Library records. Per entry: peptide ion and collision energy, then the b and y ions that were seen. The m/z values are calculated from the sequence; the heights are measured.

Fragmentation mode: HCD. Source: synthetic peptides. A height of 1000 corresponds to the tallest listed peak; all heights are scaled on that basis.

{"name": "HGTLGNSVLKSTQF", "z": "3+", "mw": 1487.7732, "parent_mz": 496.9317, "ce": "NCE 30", "mz_values": [166.086, 195.088, 294.145, 296.135, 334.162, 383.696, 395.193, 409.219, 466.241, 482.225, 504.285, 547.801, 580.284, 598.325, 610.320, 662.354, 667.316, 723.404, 766.384, 822.472, 879.468], "intensity_values": [940, 40, 50, 140, 200, 30, 40, 190, 130, 40, 30, 70, 360, 100, 220, 190, 1000, 690, 240, 60, 370], "ion": ["y1", "b2", "y2", "b3", "b7++", "b8++", "y3", "b4", "b5", "y4", "b10++", "b11++", "b6", "b12++", "y5", "b13++", "b7", "y6", "b8", "y7", "b9"]}

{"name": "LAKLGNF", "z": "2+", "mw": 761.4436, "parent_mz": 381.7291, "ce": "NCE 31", "mz_values": [166.086, 185.128, 280.129, 313.223, 450.235, 483.329, 578.330, 649.367], "intensity_values": [830, 170, 240, 380, 190, 170, 590, 1000], "ion": ["y1", "b2", "y2", "b3", "y4", "b5", "y5", "y6"]}

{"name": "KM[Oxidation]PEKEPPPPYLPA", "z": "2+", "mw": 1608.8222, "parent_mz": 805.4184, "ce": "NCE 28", "mz_values": [187.108, 276.138, 300.192, 477.242, 502.233, 525.768, 560.308, 574.294, 630.328, 655.826, 657.361, 667.853, 712.368, 741.371, 754.413, 759.371, 760.895, 851.466, 856.423, 953.476, 1050.529, 1310.645, 1334.699, 1423.729], "intensity_values": [1000, 200, 110, 20, 20, 70, 20, 50, 10, 210, 30, 20, 550, 60, 30, 50, 40, 120, 20, 20, 20, 30, 70, 110], "ion": ["y2", "b2", "y3", "b8++", "b4", "b9++", "y5", "b10++", "b5", "b11++", "y6", "y12++", "b12++", "y13++", "y7", "b6", "b13++", "y8", "b7", "b8", "b9", "b11", "y12", "b12"]}

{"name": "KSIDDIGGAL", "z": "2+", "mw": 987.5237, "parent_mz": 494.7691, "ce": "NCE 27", "mz_values": [132.102, 203.139, 216.134, 260.160, 317.182, 329.218, 336.682, 365.193, 393.703, 429.222, 430.266, 444.245, 559.272, 672.356, 729.378, 786.399, 857.436], "intensity_values": [1000, 280, 10, 40, 60, 30, 30, 170, 100, 20, 20, 60, 150, 160, 100, 760, 960], "ion": ["y1", "y2", "b2", "y3", "y4", "b3", "b6++", "b7++", "b8++", "b9++", "y5", "b4", "b5", "b6", "b7", "b8", "b9"]}

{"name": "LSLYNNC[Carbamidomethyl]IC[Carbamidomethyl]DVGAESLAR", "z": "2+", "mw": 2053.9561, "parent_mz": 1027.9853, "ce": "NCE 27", "mz_values": [175.119, 201.123, 246.156, 314.207, 359.240, 446.272, 477.271, 575.315, 591.314, 646.352, 675.811, 703.373, 705.357, 732.832, 789.854, 802.442, 865.387, 871.385, 917.469, 927.927, 971.443, 978.471, 1077.499, 1190.583, 1253.529, 1350.614, 1352.597, 1464.657, 1578.700, 1741.763], "intensity_values": [110, 70, 130, 110, 80, 250, 40, 160, 60, 120, 10, 960, 70, 20, 40, 290, 70, 150, 300, 110, 90, 50, 1000, 480, 40, 390, 30, 370, 420, 80], "ion": ["y1", "b2", "y2", "b3", "y3", "y4", "b4", "y5", "b5", "y6", "y12++", "y7", "b6", "y13++", "y14++", "y8", "b7", "y15++", "y9", "y16++", "y17++", "b8", "y10", "y11", "b10", "y12", "b11", "y13", "y14", "y15"]}

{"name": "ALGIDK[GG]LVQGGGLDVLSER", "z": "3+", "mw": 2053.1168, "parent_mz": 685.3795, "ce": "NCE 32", "mz_values": [175.119, 185.128, 242.150, 304.162, 355.234, 391.194, 416.232, 470.261, 473.254, 501.764, 504.278, 603.346, 712.399, 718.373, 825.483, 831.457, 850.452, 888.479, 924.551, 945.500, 1002.521, 1052.610, 1130.580, 1229.648, 1342.733], "intensity_values": [210, 490, 370, 90, 60, 390, 20, 60, 30, 20, 450, 500, 120, 650, 190, 120, 50, 190, 170, 260, 1000, 30, 380, 210, 60], "ion": ["y1", "b2", "b3", "y2", "b4", "y3", "y7++", "b5", "y9++", "y10++", "y4", "y5", "b6", "y6", "b7", "y7", "y15++", "y8", "b8", "y9", "y10", "b9", "y11", "y12", "y13"]}

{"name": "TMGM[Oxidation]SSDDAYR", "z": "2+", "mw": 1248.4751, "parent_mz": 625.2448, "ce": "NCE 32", "mz_values": [175.119, 233.095, 290.117, 338.182, 409.219, 437.152, 524.246, 574.721, 639.273, 726.305, 813.337, 960.373, 1017.394], "intensity_values": [330, 258, 258, 72, 340, 41, 505, 52, 186, 381, 1000, 93, 855], "ion": ["y1", "b2", "b3", "y2", "y3", "b4", "y4", "y10++", "y5", "y6", "y7", "y8", "y9"]}

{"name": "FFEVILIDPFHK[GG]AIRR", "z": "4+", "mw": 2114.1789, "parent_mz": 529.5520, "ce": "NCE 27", "mz_values": [175.119, 295.144, 380.225, 418.567, 424.187, 447.773, 493.956, 521.307, 523.255, 531.651, 564.674, 569.833, 607.688, 627.347, 636.339, 656.711, 683.889, 740.431, 749.423, 796.973, 846.507], "intensity_values": [20, 210, 240, 60, 170, 40, 90, 50, 150, 90, 20, 1000, 20, 680, 130, 20, 910, 860, 70, 440, 110], "ion": ["y1", "b2", "y8+++", "y9+++", "b3", "y6++", "y11+++", "y7++", "b4", "y12+++", "y13+++", "y8++", "y14+++", "y9++", "b5", "y15+++", "y10++", "y11++", "b6", "y12++", "y13++"]}

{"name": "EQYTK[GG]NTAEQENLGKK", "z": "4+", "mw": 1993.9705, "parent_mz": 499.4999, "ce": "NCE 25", "mz_values": [147.113, 223.160, 258.108, 275.208, 280.182, 332.229, 339.517, 344.703, 373.200, 382.682, 408.732, 411.214, 421.172, 439.704, 445.313, 473.254, 490.228, 491.927, 508.772, 522.219, 525.609, 525.746, 559.296, 579.964, 590.267, 616.318, 622.650, 654.297, 688.399, 737.386, 764.357, 787.910, 816.457, 945.500, 1016.537], "intensity_values": [70, 20, 170, 10, 50, 200, 10, 30, 60, 20, 110, 10, 40, 10, 110, 450, 40, 280, 1000, 20, 350, 10, 530, 620, 20, 790, 10, 20, 120, 50, 10, 20, 90, 70, 40], "ion": ["y1", "y4++", "b2", "y2", "y5++", "y3", "y9+++", "y6++", "y10+++", "b5++", "y7++", "y11+++", "b3", "b6++", "y4", "y8++", "b7++", "y12+++", "y9++", "b4", "y13+++", "b8++", "y10++", "y14+++", "b9++", "y11++", "y15+++", "b10++", "y6", "y12++", "b5", "y13++", "y7", "y8", "y9"]}

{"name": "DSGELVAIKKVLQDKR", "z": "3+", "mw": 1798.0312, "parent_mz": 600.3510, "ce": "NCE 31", "mz_values": [175.119, 203.066, 260.088, 303.214, 330.195, 379.730, 389.130, 418.241, 443.777, 502.214, 507.825, 546.299, 564.367, 570.835, 599.885, 601.283, 649.419, 659.383, 672.320, 691.406, 705.961, 748.920, 758.452, 770.483, 798.993, 842.509, 886.547, 1014.642, 1127.726, 1198.763], "intensity_values": [190, 340, 90, 1000, 30, 30, 360, 50, 70, 140, 190, 110, 170, 20, 720, 50, 680, 190, 20, 10, 570, 70, 170, 150, 680, 40, 160, 80, 20, 30], "ion": ["y1", "b2", "b3", "y2", "y5++", "y6++", "b4", "y3", "y7++", "b5", "y8++", "y4", "y9++", "b11++", "y10++", "b6", "y11++", "y5", "b7", "b13++", "y12++", "b14++", "y6", "y13++", "y14++", "y15++", "y7", "y8", "y9", "y10"]}

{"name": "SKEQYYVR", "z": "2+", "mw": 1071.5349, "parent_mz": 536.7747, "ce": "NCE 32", "mz_values": [175.119, 216.134, 274.187, 345.177, 437.251, 473.235, 493.259, 600.314, 636.299, 728.373, 857.415, 898.430], "intensity_values": [190, 200, 50, 110, 100, 10, 150, 230, 10, 390, 1000, 10], "ion": ["y1", "b2", "y2", "b3", "y3", "b4", "y7++", "y4", "b5", "y5", "y6", "b7"]}

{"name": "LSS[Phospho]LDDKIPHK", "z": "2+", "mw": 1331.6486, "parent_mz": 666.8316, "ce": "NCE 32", "mz_values": [147.113, 201.123, 284.172, 368.122, 369.219, 381.224, 426.732, 483.274, 494.309, 566.774, 596.233, 610.290, 622.404, 711.260, 737.430, 839.355, 852.457, 952.439, 965.541, 1132.540], "intensity_values": [140, 90, 180, 40, 40, 1000, 40, 70, 100, 40, 20, 50, 110, 20, 150, 40, 220, 50, 230, 20], "ion": ["y1", "b2", "y2", "b3", "y6++", "y3", "y7++", "y8++", "y4", "y9++", "b5", "y10++", "y5", "b6", "y6", "b7", "y7", "b8", "y8", "y9"]}